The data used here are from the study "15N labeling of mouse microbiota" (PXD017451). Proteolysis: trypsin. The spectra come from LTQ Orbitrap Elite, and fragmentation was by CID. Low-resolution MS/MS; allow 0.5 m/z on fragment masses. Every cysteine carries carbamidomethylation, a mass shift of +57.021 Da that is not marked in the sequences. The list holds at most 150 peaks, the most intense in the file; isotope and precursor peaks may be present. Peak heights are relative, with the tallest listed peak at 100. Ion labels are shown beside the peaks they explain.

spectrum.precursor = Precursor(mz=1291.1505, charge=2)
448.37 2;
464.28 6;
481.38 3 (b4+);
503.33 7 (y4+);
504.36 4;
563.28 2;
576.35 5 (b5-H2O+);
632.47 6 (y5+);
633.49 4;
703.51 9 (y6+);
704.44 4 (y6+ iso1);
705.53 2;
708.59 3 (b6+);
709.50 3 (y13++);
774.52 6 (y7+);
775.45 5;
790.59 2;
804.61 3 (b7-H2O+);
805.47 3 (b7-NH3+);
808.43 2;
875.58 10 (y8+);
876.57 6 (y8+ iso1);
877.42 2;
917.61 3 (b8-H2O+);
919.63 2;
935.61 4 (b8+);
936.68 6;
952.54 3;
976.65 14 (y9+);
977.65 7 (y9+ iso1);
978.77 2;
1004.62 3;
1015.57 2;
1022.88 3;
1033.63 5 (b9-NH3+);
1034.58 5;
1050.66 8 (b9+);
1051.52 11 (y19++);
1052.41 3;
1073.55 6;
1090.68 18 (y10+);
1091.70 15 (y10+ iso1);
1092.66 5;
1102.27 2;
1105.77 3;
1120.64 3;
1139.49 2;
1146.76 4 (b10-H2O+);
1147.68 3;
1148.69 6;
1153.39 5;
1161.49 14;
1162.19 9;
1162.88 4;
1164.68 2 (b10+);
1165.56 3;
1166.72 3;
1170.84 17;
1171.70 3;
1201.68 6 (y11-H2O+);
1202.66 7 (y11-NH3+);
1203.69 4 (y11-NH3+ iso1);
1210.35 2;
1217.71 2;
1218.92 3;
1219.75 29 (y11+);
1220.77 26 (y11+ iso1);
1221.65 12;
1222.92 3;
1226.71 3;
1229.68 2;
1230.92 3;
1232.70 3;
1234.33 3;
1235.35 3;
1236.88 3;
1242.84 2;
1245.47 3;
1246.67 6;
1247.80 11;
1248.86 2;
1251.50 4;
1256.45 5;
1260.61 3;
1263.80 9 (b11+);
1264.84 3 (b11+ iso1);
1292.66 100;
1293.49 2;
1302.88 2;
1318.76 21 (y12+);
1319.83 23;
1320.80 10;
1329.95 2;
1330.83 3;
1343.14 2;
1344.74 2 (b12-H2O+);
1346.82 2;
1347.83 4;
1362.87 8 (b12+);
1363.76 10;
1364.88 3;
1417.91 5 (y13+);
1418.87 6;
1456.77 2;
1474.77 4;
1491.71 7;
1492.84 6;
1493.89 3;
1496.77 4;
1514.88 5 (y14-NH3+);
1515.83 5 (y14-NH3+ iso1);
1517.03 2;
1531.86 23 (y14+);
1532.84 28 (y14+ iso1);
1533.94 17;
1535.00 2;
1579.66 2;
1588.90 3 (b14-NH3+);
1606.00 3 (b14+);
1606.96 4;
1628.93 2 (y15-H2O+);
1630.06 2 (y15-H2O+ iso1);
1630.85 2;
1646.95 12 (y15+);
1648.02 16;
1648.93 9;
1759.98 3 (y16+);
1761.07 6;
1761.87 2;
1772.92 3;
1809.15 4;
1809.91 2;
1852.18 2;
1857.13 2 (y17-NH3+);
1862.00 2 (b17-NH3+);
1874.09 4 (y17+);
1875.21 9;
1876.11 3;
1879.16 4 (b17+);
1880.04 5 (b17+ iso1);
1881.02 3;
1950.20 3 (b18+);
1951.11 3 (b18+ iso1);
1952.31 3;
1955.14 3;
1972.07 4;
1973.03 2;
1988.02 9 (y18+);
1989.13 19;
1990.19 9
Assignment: LEHTINNLDNVVENTTAAESQIR (99%)
PTMs: none
Chemical formula: C107H177N33O41
Calculated monoisotopic mass: 2580.2780 Da
Matched intensity: 42%
Observed mass: 2580.286 Da